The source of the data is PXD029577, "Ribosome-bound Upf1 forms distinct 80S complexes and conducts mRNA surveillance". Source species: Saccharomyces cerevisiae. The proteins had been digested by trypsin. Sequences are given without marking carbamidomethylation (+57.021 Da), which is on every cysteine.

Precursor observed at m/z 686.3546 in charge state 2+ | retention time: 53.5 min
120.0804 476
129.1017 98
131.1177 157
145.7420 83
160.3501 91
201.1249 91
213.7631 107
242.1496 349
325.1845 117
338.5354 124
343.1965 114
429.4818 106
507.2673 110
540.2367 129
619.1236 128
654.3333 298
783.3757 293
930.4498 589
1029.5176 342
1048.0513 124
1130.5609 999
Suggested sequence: IQTVFEFFANR
Conf.: 99%
Modifications: none; From protein: N-acyl-phosphatidylethanolamine-hydrolyzing phospholipase D, mitochondrial (FMP30, Q02883); Measured neutral mass: 1370.695 Da
Peak assignments: 1130.5609 (y(9)); 930.4498 (y(7)); 120.0804 (immonium F); 242.1496 (b(2)); 1029.5176 (y(8)); 654.3333 (y(5)); 783.3757 (y(6)); 325.1845 (b(3)-H2O); 343.1965 (b(3)); 507.2673 (y(4)); 201.1249 (TV internal)